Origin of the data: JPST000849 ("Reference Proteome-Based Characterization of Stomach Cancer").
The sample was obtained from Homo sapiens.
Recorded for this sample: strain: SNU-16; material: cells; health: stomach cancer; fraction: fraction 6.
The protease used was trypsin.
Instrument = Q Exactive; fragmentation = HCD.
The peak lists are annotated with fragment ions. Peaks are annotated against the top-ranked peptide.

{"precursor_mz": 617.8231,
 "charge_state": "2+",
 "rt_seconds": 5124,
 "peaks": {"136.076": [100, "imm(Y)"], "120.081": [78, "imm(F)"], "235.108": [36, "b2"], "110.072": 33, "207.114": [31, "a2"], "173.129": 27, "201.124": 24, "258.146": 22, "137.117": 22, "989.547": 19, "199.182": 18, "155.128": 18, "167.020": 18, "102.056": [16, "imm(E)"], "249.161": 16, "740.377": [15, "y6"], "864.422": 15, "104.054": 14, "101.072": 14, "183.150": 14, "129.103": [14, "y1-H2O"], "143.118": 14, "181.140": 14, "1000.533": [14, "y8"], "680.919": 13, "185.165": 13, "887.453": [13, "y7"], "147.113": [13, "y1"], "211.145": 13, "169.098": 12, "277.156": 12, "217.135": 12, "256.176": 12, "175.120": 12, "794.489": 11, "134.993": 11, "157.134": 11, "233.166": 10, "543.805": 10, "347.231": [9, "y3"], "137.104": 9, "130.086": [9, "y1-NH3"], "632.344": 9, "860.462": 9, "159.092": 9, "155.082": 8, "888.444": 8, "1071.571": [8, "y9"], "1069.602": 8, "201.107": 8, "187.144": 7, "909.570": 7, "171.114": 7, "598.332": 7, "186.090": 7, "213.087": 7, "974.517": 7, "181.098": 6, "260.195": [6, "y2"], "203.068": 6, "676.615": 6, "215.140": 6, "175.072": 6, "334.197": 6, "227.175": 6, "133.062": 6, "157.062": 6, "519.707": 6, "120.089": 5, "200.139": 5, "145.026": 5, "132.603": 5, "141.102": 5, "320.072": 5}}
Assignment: YALFTYESLK, 99%
Mods: none
Elemental formula: C60H87N11O17
Theoretical neutral mass: 1233.6281 Da
Mass error: +2.8 ppm
Backbone bonds with an ion: 7 of 9
Protein match: Unconventional myosin-X (MYO10, Q9HD67)
Precursor neutral mass: 1233.632 Da